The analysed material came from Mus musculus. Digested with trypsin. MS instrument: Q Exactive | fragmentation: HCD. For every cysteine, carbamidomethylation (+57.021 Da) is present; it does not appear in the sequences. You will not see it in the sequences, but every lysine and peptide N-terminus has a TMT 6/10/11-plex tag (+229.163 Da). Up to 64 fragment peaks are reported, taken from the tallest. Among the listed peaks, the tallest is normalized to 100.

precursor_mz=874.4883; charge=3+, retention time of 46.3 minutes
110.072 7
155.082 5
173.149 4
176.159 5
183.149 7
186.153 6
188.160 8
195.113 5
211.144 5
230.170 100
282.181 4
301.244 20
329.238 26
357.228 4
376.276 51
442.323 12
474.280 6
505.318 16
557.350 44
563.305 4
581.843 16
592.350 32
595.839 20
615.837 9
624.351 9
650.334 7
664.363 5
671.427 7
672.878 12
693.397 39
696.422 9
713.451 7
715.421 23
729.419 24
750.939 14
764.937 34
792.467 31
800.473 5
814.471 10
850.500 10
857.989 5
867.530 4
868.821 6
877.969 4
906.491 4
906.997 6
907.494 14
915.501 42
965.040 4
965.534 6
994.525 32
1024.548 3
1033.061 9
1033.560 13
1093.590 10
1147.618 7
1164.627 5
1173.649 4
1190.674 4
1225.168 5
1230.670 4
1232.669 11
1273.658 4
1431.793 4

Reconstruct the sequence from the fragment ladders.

The precursor ion (m/z 874.4883, charge 3+) has a neutral mass of 2620.443 Da.

y ladder as read from the C-terminus, with water plus a proton (19.018) as the base:
y1 376.276: +357.258 = K(+229.16)
y2 505.318: +129.042 = E
y3 592.350: +87.032 = S
y4 693.397: +101.047 = T
y5 792.467: +99.070 = V
y6 907.494: +115.027 = D
y7 994.525: +87.031 = S
y8 1093.590: +99.065 = V
y9 1164.627: +71.037 = A
y(n) 1431.793: +267.166 = an open gap
MH+ minus the last y ion: 1189.66 = an open gap

b series, N-terminal end first, starting from the mass of a proton (1.007):
b1 329.238: +328.231 = V with the terminal +229.16
b2 442.323: +113.085 = L/I
b3 557.350: +115.027 = D
b4 713.451: +156.101 = R
b6 867.530: +154.079 = possibly G + P
b(n) 1190.674: +323.144 = possibly H + W

Reading, N- to C-terminus: VLDR<154.079><323.144><267.166>AVSDVTSEK (unresolved stretches are given as masses). Mass does not tell L from I, so L stands for either.

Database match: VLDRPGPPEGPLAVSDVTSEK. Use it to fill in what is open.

Gap 154.079 -> PG (154.074)
Gap 323.144 -> PPE (323.148)
Gap 267.166 -> GPL (267.158)
The whole peptide comes to 2620.448 Da, against 2620.443 measured.

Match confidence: 99%
Explained peaks: 376.276 (y1), 505.318 (y2), 592.350 (y3), 693.397 (y4), 792.467 (y5), 907.494 (y6), 994.525 (y7), 1093.590 (y8), 1164.627 (y9), 1431.793 (y12), 877.969 (y15^2), 906.491 (y16^2), 1033.061 (y18^2), 329.238 (b1), 442.323 (b2), 557.350 (b3), 713.451 (b4), 357.228 (b4^2), 867.530 (b6), 1190.674 (b9), 595.839 (b9^2), 624.351 (b10^2), 672.878 (b11^2), 729.419 (b12^2), 764.937 (b13^2), 814.471 (b14^2), 857.989 (b15^2), 915.501 (b16^2), 965.040 (b17^2), 1024.548 (y18-NH3^2), 696.422 (b4-NH3), 850.500 (b6-NH3), 474.280 (b7-NH3^2), 1173.649 (b9-NH3), 1230.670 (b10-NH3), 615.837 (b10-NH3^2), 664.363 (b11-NH3^2), 301.244 (a1), 868.821 (prec-NH3^3), 155.082 (int. PG), 183.149 (int. PL-CO), 195.113 (int. PP), 211.144 (int. PL), 282.181 (int. PLA), 230.170 (tag ion), 906.997 (y16^2+i), 965.534 (b17^2+i), 1033.560 (y18^2+i)